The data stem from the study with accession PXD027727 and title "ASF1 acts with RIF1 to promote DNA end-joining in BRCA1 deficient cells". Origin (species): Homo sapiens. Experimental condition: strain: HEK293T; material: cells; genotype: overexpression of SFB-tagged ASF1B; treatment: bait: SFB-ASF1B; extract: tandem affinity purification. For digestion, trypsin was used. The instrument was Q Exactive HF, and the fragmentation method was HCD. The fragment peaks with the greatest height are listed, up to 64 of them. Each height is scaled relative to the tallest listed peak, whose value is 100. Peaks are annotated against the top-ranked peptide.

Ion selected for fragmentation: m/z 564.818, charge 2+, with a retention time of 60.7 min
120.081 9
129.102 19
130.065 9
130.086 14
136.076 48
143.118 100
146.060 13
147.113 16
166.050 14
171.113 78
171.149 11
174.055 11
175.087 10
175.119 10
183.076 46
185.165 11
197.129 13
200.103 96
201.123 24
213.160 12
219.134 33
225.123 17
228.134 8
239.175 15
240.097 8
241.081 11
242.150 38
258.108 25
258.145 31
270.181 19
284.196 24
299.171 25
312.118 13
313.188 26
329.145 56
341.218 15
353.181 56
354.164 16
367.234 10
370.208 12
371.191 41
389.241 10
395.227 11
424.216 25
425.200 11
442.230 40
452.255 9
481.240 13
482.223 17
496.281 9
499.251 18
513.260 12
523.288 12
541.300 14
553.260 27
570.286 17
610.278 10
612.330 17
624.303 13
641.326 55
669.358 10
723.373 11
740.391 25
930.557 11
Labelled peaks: y2 +LS (219.134) | y4 +LG (389.241) | b2 +AQ (200.103) | b3 +E (329.145) | b4 +L (442.230) | b5 +Q (570.286) | b6 +A (641.326) | b7 +V (740.391) | y2-H2O (201.123) | y3-H2O (258.145) | b2-NH3 (183.076) | b3-NH3 (312.118) | b4-H2O (424.216) | b4-NH3 (425.200) | b5-NH3 (553.260) | b6-NH3 (624.303) | b7-NH3 (723.373) | internal VLG (270.181) | internal AVL (284.196) | internal QAV (299.171) | internal LQA (313.188) | internal AVLG (341.218) | internal QEL-H2O (353.181) | internal QEL (371.191) | internal QELQ (499.251)
Peptide matches:
  AQELQAVLGLS [99%]
Theoretical neutral mass: 1127.6186 Da; Bonds covered: 7 of 10; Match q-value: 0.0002; Residues the ladder does not order: A1-Q2, L8-G9, L10-S11